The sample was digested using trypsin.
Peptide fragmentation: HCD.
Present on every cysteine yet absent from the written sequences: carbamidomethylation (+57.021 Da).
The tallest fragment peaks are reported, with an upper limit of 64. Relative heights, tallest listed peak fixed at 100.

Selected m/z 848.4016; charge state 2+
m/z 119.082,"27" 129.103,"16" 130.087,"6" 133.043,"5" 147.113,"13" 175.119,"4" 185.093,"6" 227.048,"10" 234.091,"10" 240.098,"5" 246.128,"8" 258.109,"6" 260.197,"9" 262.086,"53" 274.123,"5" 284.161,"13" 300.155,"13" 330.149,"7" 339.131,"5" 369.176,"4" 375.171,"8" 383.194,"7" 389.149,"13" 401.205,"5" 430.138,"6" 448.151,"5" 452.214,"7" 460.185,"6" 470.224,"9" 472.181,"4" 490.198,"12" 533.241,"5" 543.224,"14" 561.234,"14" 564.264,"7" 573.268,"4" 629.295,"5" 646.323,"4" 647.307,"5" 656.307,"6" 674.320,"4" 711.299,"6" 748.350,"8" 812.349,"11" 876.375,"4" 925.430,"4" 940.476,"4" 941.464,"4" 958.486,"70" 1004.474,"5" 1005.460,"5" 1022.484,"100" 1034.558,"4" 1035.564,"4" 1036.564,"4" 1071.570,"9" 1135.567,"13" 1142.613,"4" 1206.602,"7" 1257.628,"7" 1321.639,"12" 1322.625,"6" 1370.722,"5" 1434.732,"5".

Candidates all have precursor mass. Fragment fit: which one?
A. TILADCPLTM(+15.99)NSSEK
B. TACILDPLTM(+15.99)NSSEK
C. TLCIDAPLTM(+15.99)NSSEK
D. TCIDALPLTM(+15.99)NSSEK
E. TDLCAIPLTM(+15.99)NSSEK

Candidate D. Matches among the b and y ions: 7 for A, 7 for B, 9 for C, 14 for D and 11 for E.

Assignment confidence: 99%
Ions assigned: 129.103 is y1-H2O | 130.087 is y1-NH3 | 133.043 is imm C(cam) | 147.113 is y1 | 234.091 is a2 | 246.128 is int(CI-CO) | 262.086 is b2 | 274.123 is int(CI) | 300.155 is int(IDA) | 375.171 is b3 | 389.149 is int(CID) | 460.185 is int(CIDA) | 490.198 is b4 | 533.241 is a5 | 543.224 is b5-H2O | 561.234 is b5 | 564.264 is y5 | 573.268 is int(PLTM(+15.99)N) | 646.323 is a6 | 656.307 is b6-H2O | 674.320 is b6 | 711.299 is y6 | 748.350 is y7-CH4SO | 812.349 is y7 | 925.430 is y8 | 958.486 is y9-CH4SO | 1004.474 is y9-H2O | 1005.460 is y9-NH3 | 1022.484 is y9 | 1071.570 is y10-CH4SO | 1135.567 is y10 | 1142.613 is y11-CH4SO | 1206.602 is y11 | 1257.628 is y12-CH4SO | 1321.639 is y12 | 1370.722 is y13-CH4SO